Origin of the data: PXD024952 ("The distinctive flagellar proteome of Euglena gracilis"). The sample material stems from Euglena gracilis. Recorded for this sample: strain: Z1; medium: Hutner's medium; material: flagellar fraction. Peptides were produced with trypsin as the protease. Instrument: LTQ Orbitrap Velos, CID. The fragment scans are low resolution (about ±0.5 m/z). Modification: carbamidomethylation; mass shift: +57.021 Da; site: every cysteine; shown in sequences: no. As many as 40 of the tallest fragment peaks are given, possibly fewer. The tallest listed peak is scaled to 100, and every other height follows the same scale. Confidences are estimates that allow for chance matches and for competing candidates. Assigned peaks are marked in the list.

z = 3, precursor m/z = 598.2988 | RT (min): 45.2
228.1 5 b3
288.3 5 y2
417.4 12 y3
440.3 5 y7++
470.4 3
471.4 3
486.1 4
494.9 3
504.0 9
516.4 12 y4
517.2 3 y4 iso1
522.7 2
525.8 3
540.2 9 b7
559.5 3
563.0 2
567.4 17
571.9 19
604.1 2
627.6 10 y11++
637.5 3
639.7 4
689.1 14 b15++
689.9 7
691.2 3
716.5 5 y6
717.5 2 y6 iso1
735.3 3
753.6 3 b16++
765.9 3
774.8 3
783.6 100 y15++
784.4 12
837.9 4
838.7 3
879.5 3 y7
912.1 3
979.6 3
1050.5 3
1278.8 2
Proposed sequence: GAVPSGASTGEYEAVELR
Match confidence: 99%
Competing matches: none found
PTMs: none
Elemental formula: C76H121N21O29
Matched intensity: 60%
Order not fixed by the main ion series: G1-V3, P4-A7, S8-E11, E13-A14, L17-R18